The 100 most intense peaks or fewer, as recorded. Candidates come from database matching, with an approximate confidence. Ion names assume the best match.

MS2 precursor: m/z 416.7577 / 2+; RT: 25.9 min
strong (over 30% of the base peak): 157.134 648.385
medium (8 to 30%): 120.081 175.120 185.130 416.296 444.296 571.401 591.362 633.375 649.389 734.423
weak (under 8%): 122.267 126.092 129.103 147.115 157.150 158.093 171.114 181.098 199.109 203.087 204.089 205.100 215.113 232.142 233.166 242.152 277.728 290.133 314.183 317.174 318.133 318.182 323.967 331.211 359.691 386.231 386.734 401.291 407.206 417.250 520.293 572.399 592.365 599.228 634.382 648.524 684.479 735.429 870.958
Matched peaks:
y1 +R 175.12
y2 +G 232.14
y3 +V 331.21
y4 +L 444.30
y5 +F 591.36
y6 +G 648.39
b2 +AI 185.13
b3 +G 242.15
y1-NH3 158.09
y2-NH3 215.11
y3-NH3 314.18
a2 157.13
int(IG) 171.11
int(GF) 205.10
int(IGF) 318.18
int(GFLV) 417.25
Imm-F 120.08
y5+i 592.37
y6+i 649.39
Suggested sequence: AIGFLVGR
Estimated confidence: near certain, 99%
Also possible: none found
Modifications: none
Elemental formula: C39H65N11O9
Calculated mass: 831.4967 Da
Precursor mass error: +5.0 ppm
Intensity explained: 70%
Backbone bonds with an ion: 6 of 7
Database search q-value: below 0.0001
Protein: Aspartyl/glutamyl-tRNA(Asn/Gln) amidotransferase subunit B (gatB, A0A8S0WQ50)
Precursor neutral mass: 831.501 Da

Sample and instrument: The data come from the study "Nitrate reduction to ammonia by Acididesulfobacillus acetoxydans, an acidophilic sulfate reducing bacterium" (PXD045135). The analysed material came from Acididesulfobacillus acetoxydans. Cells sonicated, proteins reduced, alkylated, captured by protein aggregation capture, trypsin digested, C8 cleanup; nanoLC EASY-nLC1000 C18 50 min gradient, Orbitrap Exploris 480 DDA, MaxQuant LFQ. The sample: strain: DSM 29876; material: cells; medium: anoxic basal medium with glycerol and yeast extract; time: mid-exponential phase; treatment: nitrate as electron acceptor (20 mM nitrate). Enzyme: trypsin. Fragment spectra were generated by HCD and measured on Orbitrap Exploris 480.